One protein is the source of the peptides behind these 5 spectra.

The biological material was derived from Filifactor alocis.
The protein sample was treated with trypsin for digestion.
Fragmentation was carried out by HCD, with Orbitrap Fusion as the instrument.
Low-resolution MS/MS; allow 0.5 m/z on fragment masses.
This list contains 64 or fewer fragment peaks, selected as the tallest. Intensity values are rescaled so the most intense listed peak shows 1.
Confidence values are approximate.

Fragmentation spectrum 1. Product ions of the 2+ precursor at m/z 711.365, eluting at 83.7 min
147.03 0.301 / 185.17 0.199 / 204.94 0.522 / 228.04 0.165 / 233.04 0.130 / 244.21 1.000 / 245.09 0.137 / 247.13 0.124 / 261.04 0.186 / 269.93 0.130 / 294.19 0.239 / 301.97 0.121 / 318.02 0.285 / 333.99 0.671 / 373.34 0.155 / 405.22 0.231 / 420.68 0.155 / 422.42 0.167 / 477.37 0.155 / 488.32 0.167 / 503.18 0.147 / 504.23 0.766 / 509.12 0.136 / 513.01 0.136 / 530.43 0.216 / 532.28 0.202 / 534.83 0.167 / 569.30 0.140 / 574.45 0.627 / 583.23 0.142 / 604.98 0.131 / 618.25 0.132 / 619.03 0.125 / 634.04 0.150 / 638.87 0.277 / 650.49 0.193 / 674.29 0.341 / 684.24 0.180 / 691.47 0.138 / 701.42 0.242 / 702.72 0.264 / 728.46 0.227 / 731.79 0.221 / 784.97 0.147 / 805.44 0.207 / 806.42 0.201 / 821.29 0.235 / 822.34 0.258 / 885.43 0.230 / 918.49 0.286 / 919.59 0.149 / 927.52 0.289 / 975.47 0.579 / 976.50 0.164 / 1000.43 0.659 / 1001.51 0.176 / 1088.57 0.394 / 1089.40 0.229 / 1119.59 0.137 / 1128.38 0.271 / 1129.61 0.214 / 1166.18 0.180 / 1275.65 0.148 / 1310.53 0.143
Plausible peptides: {"M(ox)GELGLMGIPYPK": "99%"}
What each peak is:
147.03 → y1+
244.21 → y2+
504.23 → y4+
674.29 → y6+
805.44 → y7+
918.49 → y8+
975.47 → y9+
488.32 → y9++
1088.57 → y10+
204.94 → b2+
333.99 → b3+
1275.65 → b12+
919.59 → y8+ iso1
976.50 → y9+ iso1
1089.40 → y10+ iso1

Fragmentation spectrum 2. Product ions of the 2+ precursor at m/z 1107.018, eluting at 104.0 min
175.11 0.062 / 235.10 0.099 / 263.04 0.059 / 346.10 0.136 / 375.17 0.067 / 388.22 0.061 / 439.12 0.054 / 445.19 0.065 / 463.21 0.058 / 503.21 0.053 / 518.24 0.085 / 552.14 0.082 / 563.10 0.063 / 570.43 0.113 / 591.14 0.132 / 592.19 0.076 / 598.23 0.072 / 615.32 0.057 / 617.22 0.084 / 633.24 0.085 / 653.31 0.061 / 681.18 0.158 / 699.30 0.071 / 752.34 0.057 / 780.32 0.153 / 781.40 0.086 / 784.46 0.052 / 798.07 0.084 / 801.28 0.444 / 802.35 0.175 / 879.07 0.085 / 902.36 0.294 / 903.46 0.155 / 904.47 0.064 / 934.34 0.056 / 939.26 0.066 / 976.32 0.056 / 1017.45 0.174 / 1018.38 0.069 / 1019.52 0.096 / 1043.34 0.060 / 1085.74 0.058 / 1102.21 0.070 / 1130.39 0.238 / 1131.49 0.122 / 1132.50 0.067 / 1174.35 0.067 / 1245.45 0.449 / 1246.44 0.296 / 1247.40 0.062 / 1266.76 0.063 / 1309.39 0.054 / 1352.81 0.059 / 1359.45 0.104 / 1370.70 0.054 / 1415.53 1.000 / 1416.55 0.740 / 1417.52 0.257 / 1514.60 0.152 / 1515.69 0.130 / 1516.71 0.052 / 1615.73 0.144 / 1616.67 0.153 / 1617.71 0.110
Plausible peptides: {"DGYDFTVGIDLDTPISEAER": "99%"}
What each peak is:
175.11 → y1+
375.17 → y3+
591.14 → y5+
801.28 → y7+
902.36 → y8+
1017.45 → y9+
1130.39 → y10+
1245.45 → y11+
1415.53 → y13+
1514.60 → y14+
1615.73 → y15+
939.26 → y17++
598.23 → b5+
798.07 → b7+
681.18 → b6-H2O+
780.32 → b7-H2O+
781.40 → b7-H2O+ iso1
802.35 → y7+ iso1
903.46 → y8+ iso1
1018.38 → y9+ iso1
1131.49 → y10+ iso1
1246.44 → y11+ iso1
1416.55 → y13+ iso1
1515.69 → y14+ iso1
1616.67 → y15+ iso1

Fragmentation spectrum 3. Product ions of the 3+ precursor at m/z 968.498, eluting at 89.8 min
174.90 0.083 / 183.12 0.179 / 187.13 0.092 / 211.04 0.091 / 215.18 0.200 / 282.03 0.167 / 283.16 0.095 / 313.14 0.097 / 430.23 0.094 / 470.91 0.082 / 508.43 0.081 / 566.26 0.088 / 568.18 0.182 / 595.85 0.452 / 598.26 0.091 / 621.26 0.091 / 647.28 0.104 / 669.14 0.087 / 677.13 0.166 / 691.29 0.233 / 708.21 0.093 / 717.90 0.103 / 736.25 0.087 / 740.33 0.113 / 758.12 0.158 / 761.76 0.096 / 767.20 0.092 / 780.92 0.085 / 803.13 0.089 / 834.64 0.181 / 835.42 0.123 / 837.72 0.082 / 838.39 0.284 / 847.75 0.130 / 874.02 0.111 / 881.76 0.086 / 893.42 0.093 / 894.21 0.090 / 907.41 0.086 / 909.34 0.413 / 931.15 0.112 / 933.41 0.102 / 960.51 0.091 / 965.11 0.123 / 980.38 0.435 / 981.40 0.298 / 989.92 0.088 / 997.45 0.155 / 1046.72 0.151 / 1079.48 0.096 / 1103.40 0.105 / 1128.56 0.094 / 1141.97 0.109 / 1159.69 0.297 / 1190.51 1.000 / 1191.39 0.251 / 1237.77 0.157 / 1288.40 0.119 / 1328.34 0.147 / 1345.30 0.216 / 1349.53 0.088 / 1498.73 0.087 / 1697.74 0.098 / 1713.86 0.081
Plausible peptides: {"VDGGTGVILSAHVSLGSYPIAAFGTEEQK": "99%"}
What each peak is:
691.29 → y6+
838.39 → y7+
909.34 → y8+
980.38 → y9+
1190.51 → y11+
595.85 → y11++
1697.74 → y16+
669.14 → y19+++
1046.72 → y20++
1103.40 → y21++
1159.69 → y22++
1237.77 → y24++
1288.40 → y25++
1345.30 → y27++
215.18 → b2+
430.23 → b5+
647.28 → b14++
1713.86 → b18+
740.33 → y14-H2O++
568.18 → b7-H2O+
187.13 → a2+
981.40 → y9+ iso1
1191.39 → y11+ iso1

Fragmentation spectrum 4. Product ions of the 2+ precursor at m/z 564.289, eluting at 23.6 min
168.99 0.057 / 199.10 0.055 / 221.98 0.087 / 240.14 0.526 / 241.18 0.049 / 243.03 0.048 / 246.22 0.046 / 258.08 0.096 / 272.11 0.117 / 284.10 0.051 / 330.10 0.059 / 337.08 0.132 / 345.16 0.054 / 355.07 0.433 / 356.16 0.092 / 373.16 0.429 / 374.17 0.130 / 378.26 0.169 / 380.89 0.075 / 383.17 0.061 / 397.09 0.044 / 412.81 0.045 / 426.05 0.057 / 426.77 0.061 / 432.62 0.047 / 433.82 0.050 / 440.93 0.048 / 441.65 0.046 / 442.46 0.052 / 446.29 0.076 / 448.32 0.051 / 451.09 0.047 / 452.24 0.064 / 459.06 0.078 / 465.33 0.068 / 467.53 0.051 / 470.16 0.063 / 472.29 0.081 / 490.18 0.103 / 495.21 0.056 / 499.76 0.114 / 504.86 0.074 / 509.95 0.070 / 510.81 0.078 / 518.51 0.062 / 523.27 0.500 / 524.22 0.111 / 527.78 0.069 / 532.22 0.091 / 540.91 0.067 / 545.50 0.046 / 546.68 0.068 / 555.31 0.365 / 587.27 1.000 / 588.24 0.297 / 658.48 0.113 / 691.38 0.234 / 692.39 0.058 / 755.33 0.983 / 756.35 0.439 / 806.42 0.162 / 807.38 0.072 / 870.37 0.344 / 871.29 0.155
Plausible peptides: {"EKDPAPPM(ox)VK": "90%"}
What each peak is:
246.22 → y2+
490.18 → y4+
587.27 → y5+
658.48 → y6+
755.33 → y7+
378.26 → y7++
870.37 → y8+
499.76 → y9++
258.08 → b2+
373.16 → b3+
470.16 → b4+
472.29 → y4-H2O+
240.14 → b2-H2O+
355.07 → b3-H2O+
452.24 → b4-H2O+
523.27 → b5-H2O+
345.16 → a3+
555.31 → precursor-H2O++
374.17 → b3+ iso1
588.24 → y5+ iso1
756.35 → y7+ iso1
871.29 → y8+ iso1

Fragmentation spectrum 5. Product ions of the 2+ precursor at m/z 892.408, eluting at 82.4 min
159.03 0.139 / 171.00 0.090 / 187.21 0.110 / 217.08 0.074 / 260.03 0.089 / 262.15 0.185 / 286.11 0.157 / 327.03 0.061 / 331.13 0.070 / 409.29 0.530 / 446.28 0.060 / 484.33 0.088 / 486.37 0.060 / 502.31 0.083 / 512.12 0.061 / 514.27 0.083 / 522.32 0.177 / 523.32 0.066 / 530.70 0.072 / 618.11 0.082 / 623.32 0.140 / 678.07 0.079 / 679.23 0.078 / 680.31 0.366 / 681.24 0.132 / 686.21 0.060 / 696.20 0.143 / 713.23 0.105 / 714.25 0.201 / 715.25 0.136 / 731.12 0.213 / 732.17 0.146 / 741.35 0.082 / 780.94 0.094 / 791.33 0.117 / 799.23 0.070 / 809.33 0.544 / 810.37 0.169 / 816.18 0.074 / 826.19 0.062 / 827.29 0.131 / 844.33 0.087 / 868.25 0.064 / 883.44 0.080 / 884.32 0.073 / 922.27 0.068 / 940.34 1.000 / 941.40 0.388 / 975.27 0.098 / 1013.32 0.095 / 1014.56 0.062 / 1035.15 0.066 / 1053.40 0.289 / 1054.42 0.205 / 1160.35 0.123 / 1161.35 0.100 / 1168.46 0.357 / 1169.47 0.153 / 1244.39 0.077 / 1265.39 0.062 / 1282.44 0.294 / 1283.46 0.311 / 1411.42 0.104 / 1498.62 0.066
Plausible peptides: {"LGDSENDIMEGTIFDK": "99%"}
What each peak is:
262.15 → y2+
409.29 → y3+
522.32 → y4+
623.32 → y5+
680.31 → y6+
809.33 → y7+
940.34 → y8+
1053.40 → y9+
1168.46 → y10+
1282.44 → y11+
1411.42 → y12+
1498.62 → y13+
171.00 → b2+
286.11 → b3+
502.31 → b5+
731.12 → b7+
844.33 → b8+
975.27 → b9+
791.33 → y7-H2O+
922.27 → y8-H2O+
1265.39 → y11-NH3+
484.33 → b5-H2O+
713.23 → b7-H2O+
714.25 → b7-NH3+
826.19 → b8-H2O+
827.29 → b8-NH3+
1244.39 → b12-H2O+
816.18 → a8+
883.44 → precursor-H2O++
523.32 → y4+ iso1
681.24 → y6+ iso1
810.37 → y7+ iso1
941.40 → y8+ iso1
1054.42 → y9+ iso1
1169.47 → y10+ iso1

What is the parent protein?
Rubredoxin (HMPREF0389_01462, D6GTM4).

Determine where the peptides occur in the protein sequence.
MGELGLMGIPYPK (45-57), VDGGTGVILSAHVSLGSYPIAAFGTEEQK (79-107), DGYDFTVGIDLDTPISEAER (425-444), EKDPAPPMVK (563-572), LGDSENDIMEGTIFDK (601-616).

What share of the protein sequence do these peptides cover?
88 of 643 residues (14%).